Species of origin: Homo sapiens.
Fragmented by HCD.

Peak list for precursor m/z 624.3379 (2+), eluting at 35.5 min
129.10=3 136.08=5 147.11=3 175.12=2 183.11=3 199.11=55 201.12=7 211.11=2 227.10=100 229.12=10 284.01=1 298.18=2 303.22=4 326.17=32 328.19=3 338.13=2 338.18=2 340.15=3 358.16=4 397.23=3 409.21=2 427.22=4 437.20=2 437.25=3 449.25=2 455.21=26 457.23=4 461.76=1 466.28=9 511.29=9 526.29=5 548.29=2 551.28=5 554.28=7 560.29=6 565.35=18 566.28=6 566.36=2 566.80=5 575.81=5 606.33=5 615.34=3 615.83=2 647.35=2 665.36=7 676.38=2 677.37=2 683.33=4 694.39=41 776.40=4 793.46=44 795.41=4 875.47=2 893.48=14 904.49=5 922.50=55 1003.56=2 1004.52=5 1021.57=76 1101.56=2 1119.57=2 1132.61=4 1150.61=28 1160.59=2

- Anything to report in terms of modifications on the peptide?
  Yes, as follows: deamidation on Q6.

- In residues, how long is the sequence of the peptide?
  Residues: 10.

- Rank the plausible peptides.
  PEVEVQ(+0.98)VKYR
Chance of being right: 99%

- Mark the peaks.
  immonium Y (136.08) | y1 (175.12) | a2 (199.11) | internal-EV-CO (201.12) | internal-EV-H2O (211.11) | b2 (227.10) | internal-EV (229.12) | a3 (298.18) | b3 (326.17) | internal-VEV (328.19) | y2 (338.18) | internal-EVE-H2O (340.15) | internal-EVE (358.16) | y6^2 (397.23) | a4 (427.22) | b4-H2O (437.20) | y3-NH3 (449.25) | b4 (455.21) | internal-EVEV (457.23) | y7^2 (461.76) | y3 (466.28) | y8^2 (511.29) | a5 (526.29) | b5 (554.28) | y4 (565.35) | y9-H2O^2 (566.80) | y9^2 (575.81) | p-H2O^2 (615.34) | p-NH3^2 (615.83) | y5-NH3 (677.37) | b6 (683.33) | y5 (694.39) | y6 (793.46) | y7-H2O (904.49) | y7 (922.50) | y8-H2O (1003.56) | y8 (1021.57) | y9-H2O (1132.61) | y9 (1150.61)

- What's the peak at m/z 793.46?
  What appears at m/z 793.46 is y6, namely the last 6 residues (VQVKYR), charge 1+.

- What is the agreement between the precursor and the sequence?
  We calculate m/z 624.3352, so the error is +4.4 ppm.

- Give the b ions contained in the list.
  b2, b3, b4, b5 and b6.

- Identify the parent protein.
  Putative SNURF-like protein (SNURFL, B1AK76), residues 19 to 28.